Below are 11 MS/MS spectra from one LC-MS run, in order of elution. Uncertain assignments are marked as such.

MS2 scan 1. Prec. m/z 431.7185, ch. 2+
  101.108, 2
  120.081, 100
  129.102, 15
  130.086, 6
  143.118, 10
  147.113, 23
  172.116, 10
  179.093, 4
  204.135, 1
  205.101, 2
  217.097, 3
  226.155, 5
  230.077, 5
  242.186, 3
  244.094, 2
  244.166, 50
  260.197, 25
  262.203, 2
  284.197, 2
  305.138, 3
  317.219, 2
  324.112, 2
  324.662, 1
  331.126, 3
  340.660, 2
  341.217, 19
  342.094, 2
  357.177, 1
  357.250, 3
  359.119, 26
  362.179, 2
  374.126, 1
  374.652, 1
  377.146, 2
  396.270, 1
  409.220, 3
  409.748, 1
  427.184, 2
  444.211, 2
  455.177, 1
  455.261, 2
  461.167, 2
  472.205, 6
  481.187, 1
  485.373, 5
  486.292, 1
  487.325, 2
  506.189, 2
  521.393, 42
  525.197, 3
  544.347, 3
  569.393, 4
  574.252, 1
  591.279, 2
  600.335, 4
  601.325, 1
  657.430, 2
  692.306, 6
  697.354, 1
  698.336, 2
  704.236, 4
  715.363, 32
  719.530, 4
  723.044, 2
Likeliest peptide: FDNEIPK (99%)
Theoretical neutral mass: 861.4232 Da
Intensity explained: 59%
Observed mass: 861.422 Da
Residues the ladder does not order: none
Ions assigned: 101.108: immonium K, 120.081: immonium F, 129.102: y1-H2O, 130.086: y1-NH3, 147.113: y1, 226.155: y2-H2O, 230.077: int. DN, 244.094: int. NE, 244.166: y2, 357.177: int. NEI, 357.250: y3, 359.119: int. DNE, 377.146: b3, 472.205: int. DNEI, 486.292: y4, 506.189: b4, 600.335: y5, 697.354: y6-H2O, 698.336: y6-NH3, 715.363: y6

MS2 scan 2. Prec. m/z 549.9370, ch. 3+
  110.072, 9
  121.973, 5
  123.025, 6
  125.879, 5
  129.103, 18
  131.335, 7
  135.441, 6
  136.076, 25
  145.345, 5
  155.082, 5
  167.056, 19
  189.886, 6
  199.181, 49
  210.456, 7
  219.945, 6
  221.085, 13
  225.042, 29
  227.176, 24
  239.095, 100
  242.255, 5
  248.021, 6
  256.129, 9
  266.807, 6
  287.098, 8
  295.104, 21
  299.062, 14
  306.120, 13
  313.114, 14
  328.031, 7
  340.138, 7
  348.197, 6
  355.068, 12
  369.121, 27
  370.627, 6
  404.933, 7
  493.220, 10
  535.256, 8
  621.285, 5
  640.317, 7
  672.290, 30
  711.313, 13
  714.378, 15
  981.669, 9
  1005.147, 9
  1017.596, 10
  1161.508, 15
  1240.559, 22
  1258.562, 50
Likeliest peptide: IIYPGTLW(diox)C(cam)GHGNK (35%) / other (65%)
Observed mass: 1646.789 Da
Ions assigned: 110.072: immonium H, 129.103: y1-H2O, 136.076: immonium Y, 199.181: a2, 227.176: b2, 256.129: int. PGT, 672.290: y6, 711.313: y12²⁺, 1161.508: y10, 1240.559: y11-H2O, 1258.562: y11

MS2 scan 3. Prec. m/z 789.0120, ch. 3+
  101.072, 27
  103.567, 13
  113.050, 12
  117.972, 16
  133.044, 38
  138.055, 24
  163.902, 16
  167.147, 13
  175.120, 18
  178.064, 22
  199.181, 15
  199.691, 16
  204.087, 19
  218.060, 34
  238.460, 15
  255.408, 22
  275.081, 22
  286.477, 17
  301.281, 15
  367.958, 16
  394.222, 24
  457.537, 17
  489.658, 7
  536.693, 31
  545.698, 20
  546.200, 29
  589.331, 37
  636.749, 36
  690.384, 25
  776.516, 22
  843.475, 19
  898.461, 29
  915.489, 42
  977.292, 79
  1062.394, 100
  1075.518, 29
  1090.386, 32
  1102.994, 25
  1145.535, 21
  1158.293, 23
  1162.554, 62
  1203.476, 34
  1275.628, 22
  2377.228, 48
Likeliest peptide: C(cam)GGC(cam)C(cam)TH(cam)SLLSC(cam)QPTATEIR (65%) / (cam)-C(cam)GGC(cam)C(cam)THSLLSC(cam)QPTATEIR (10%) / other (25%)
These differ only in where the modification sits.
Observed mass: 2364.014 Da
Ions assigned (first sequence): 101.072: immonium Q, 133.044: a1, 175.120: y1, 218.060: b2, 275.081: b3, 394.222: y7²⁺, 536.693: b9-H2O²⁺, 545.698: b9²⁺, 589.331: y5, 636.749: b11-H2O²⁺, 690.384: y6, 898.461: y8-NH3, 915.489: y8, 977.292: b8, 1062.394: a9, 1075.518: y9, 1090.386: b9, 1102.994: y19²⁺, 1145.535: y10-NH3, 1162.554: y10, 1203.476: b10, 1275.628: y11

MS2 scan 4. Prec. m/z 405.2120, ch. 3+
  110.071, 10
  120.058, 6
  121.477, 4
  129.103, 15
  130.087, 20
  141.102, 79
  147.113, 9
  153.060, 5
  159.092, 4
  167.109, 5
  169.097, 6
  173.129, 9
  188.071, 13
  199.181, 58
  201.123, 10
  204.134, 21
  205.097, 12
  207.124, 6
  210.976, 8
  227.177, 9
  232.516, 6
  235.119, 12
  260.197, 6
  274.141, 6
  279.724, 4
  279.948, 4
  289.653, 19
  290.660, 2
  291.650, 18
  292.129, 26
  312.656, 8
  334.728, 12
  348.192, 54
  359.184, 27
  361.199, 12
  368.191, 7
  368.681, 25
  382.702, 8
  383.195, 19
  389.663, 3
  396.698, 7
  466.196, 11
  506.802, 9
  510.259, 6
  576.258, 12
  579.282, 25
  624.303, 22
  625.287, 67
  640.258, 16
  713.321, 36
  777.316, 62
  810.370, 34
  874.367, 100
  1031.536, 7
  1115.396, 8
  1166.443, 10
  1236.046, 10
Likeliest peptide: IIIPHM(ox)C(cam)WK (40%) / IIIPHMC(cam)W(ox)K (35%) / other (25%)
These differ only in where the modification sits.
Observed mass: 1212.614 Da
Ions assigned (first sequence): 110.071: immonium H, 129.103: y1-H2O, 130.087: y1-NH3, 147.113: y1, 159.092: immonium W, 199.181: a2, 227.177: b2, 292.129: y6³⁺, 576.258: y4-CH4SO, 640.258: y4, 713.321: y5-CH4SO, 777.316: y5, 810.370: y6-CH4SO, 874.367: y6

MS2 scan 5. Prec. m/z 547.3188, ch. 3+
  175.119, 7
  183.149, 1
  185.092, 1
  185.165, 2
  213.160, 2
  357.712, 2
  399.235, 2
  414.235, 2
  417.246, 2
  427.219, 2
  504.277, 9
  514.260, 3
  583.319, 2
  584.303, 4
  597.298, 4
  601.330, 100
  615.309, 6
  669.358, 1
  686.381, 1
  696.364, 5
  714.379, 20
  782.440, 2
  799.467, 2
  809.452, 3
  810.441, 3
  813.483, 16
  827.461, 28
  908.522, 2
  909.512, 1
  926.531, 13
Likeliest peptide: (cam)-KNVDTVLVLPSIER (50%) / K(cam)NVDTVLVLPSIER (20%) / other (30%)
These differ only in where the modification sits.
Observed mass: 1638.935 Da
Ions assigned (first sequence): 175.119: y1, 185.092: int. PS, 185.165: int. VL-CO, 213.160: int. VL, 357.712: y6²⁺, 399.235: b3, 414.235: b7²⁺, 417.246: y3, 427.219: int. PSIE, 504.277: y4, 514.260: b4, 583.319: y5-H2O, 584.303: y5-NH3, 597.298: b5-H2O, 601.330: y5, 615.309: b5, 686.381: a6, 696.364: b6-H2O, 714.379: b6, 799.467: a7, 809.452: b7-H2O, 810.441: b7-NH3, 813.483: y7, 827.461: b7, 908.522: b8-H2O, 909.512: b8-NH3, 926.531: b8

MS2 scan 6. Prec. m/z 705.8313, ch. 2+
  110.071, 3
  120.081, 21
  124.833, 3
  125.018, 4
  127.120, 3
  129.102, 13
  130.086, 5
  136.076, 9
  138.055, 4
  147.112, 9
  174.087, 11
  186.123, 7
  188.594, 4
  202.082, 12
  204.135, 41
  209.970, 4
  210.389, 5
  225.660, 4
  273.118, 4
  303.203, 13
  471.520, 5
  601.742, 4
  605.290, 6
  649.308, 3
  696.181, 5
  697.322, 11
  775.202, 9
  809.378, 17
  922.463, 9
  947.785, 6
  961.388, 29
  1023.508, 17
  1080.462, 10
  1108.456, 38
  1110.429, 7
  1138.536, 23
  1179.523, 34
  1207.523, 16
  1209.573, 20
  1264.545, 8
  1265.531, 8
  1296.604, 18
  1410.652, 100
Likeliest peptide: no reliable match
Observed mass: 1409.648 Da

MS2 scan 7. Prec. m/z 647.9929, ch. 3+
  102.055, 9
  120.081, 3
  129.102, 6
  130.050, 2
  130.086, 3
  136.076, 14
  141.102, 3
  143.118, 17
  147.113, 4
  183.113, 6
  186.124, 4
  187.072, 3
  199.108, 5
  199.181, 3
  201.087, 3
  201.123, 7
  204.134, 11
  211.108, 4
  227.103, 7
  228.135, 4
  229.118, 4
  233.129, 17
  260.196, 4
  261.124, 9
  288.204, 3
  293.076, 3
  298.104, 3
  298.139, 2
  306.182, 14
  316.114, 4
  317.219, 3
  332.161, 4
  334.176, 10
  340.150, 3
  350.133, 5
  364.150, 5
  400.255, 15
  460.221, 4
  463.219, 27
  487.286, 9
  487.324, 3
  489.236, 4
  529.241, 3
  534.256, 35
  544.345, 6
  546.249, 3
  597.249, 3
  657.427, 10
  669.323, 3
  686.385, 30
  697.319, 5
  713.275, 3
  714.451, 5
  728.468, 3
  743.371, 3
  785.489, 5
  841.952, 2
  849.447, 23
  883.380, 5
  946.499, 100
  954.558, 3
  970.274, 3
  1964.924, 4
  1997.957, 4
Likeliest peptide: (cam)-LYEAYEGIPYAQSPVGK (75%) / other (25%)
Observed mass: 1940.957 Da
Ions assigned: 102.055: immonium E, 129.102: y1-H2O, 130.086: y1-NH3, 136.076: immonium Y, 143.118: a1, 147.113: y1, 186.124: y2-H2O, 187.072: int. EG, 201.087: int. EA, 204.134: y2, 233.129: int. PY-CO, 261.124: int. PY, 306.182: a2, 332.161: int. PYA, 334.176: b2, 350.133: int. YEG, 364.150: int. YEA, 400.255: y4, 460.221: int. PYAQ, 463.219: b3, 487.286: y5, 534.256: b4, 669.323: a5, 686.385: y7, 697.319: b5, 849.447: y8, 883.380: b7, 946.499: y9

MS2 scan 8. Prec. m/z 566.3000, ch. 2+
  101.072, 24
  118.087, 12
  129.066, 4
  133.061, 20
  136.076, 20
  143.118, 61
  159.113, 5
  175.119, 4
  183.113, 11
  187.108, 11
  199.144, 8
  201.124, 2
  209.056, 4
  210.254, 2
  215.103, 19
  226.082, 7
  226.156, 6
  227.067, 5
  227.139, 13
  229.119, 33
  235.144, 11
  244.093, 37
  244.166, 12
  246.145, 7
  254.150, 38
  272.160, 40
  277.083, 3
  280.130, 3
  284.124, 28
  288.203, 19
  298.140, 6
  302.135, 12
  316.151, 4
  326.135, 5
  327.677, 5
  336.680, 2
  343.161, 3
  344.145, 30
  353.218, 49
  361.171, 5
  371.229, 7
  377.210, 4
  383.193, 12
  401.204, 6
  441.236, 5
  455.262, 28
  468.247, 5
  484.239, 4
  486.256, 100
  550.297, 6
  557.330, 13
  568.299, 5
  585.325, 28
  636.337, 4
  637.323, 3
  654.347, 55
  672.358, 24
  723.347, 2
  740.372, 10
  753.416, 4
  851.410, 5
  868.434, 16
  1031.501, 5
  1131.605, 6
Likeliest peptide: (cam)-LTVDVSVDQV (75%) / other (25%)
Observed mass: 1130.585 Da
Ions assigned: 101.072: immonium Q, 118.087: y1, 143.118: a1, 159.113: int. VS-CO, 183.113: int. TV-H2O, 187.108: int. VS, 201.124: int. TV, 215.103: int. VD, 229.119: y2-NH3, 244.093: int. DQ, 244.166: a2, 246.145: y2, 254.150: b2-H2O, 272.160: b2, 284.124: int. DVS-H2O, 298.140: int. TVD-H2O, 302.135: int. DVS, 316.151: int. TVD, 343.161: y3-H2O, 344.145: y3-NH3, 353.218: b3-H2O, 361.171: y3, 371.229: b3, 401.204: int. VDVS, 468.247: b4-H2O, 486.256: b4, 557.330: a5, 585.325: b5, 654.347: b6-H2O, 672.358: b6, 753.416: b7-H2O, 868.434: b8-H2O

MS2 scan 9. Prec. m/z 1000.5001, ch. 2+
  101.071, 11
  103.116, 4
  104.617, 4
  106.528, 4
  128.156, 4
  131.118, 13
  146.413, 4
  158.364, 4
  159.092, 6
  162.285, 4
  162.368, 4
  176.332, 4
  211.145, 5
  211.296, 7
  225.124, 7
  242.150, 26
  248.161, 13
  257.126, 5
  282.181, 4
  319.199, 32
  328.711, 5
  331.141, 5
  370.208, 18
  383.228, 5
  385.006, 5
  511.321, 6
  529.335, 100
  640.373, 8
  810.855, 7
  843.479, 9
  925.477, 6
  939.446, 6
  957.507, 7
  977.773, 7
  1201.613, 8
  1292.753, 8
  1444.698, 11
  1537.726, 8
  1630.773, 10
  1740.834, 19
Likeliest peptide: unknown
Observed mass: 1998.986 Da

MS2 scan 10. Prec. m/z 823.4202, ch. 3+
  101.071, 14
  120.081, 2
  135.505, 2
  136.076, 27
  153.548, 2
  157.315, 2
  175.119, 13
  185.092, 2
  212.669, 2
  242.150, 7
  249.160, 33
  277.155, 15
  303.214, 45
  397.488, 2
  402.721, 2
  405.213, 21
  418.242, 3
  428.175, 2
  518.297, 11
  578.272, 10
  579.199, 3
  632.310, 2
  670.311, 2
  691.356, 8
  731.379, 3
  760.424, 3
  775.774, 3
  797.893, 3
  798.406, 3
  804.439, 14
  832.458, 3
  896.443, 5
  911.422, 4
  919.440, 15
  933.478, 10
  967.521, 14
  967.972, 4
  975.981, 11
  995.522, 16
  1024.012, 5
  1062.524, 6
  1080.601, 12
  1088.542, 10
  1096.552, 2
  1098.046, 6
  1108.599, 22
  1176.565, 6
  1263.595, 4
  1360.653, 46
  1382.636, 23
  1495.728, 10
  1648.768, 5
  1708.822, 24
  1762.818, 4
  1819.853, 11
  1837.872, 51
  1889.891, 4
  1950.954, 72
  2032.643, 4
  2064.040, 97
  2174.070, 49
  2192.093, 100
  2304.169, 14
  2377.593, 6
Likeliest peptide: not identified
Observed mass: 2467.239 Da

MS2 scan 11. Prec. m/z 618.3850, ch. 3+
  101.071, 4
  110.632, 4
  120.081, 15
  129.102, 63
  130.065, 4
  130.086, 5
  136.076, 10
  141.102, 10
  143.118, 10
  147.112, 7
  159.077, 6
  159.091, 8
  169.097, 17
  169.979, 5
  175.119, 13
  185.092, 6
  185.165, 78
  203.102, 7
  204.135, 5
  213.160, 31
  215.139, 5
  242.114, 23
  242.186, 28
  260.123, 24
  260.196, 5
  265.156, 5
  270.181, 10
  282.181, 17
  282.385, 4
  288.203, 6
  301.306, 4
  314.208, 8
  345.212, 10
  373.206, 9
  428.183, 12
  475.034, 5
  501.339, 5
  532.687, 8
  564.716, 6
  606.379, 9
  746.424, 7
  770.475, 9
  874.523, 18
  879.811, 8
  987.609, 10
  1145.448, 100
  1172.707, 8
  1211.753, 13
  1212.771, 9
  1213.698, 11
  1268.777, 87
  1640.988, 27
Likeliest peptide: VLTTGLPALISWIK(cam)RK (35%) / other (65%)
Observed mass: 1852.133 Da
Ions assigned: 129.102: y1-H2O, 130.086: y1-NH3, 147.112: y1, 159.091: immonium W, 185.165: a2, 213.160: b2, 242.114: int. TTG-H2O, 260.123: int. TTG, 282.181: int. LPA, 314.208: b3, 373.206: int. LTTG, 770.475: y13²⁺, 874.523: y6, 987.609: y7, 1268.777: y10, 1640.988: y14

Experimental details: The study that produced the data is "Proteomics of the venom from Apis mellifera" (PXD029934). Sample species: Apis mellifera. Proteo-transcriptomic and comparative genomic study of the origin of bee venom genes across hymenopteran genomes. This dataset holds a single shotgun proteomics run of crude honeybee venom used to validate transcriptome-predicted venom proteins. Sample details: material: crude venom. Digestion of the proteins employed trypsin. Mass spectrometer used: Q Exactive HF-X.